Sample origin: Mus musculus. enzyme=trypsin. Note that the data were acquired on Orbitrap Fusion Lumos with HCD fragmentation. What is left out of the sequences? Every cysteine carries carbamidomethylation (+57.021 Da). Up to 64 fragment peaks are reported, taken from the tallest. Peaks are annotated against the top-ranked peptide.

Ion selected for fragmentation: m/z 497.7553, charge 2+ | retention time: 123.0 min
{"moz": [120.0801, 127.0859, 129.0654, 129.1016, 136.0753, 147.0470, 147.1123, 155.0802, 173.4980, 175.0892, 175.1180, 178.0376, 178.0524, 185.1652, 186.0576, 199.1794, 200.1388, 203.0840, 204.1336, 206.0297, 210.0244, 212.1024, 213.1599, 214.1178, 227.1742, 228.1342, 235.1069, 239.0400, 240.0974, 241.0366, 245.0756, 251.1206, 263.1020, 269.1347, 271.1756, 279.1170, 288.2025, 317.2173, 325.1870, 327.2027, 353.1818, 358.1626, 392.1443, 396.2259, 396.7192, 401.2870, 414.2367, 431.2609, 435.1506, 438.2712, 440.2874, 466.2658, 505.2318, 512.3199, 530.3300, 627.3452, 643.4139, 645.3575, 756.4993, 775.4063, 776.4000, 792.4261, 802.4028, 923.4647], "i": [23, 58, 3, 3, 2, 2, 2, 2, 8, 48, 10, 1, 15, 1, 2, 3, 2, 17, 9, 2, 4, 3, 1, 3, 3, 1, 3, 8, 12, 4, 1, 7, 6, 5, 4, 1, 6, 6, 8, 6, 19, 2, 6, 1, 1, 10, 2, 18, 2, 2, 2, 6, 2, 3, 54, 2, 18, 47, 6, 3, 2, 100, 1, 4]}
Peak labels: 120.0801 -> imm. F, 175.0892 -> a2, 175.1180 -> y1, 199.1794 -> internal IL-CO, 203.0840 -> b2, 227.1742 -> internal IL, 235.1069 -> internal FD-CO, 245.0756 -> internal DE, 251.1206 -> internal MF-CO, 263.1020 -> internal FD, 271.1756 -> y2-NH3, 279.1170 -> internal MF, 288.2025 -> y2, 358.1626 -> internal DEI, 392.1443 -> internal FDE, 396.7192 -> y6++, 401.2870 -> y3, 505.2318 -> internal FDEI, 512.3199 -> y4-H2O, 530.3300 -> y4, 627.3452 -> y5-H2O, 645.3575 -> y5, 775.4063 -> y6-NH3, 792.4261 -> y6, 923.4647 -> y7
Likeliest peptide: AMFDEILR
Assignment confidence: 0.99
Modifications: none
Monoisotopic mass: 993.4954 Da
Mass error: +0.7 ppm
Intensity explained: 60%
Bonds covered: 7 of 7
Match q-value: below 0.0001
Organism: Mus musculus
Precursor neutral mass: 993.496 Da
Residues the ladder does not order: none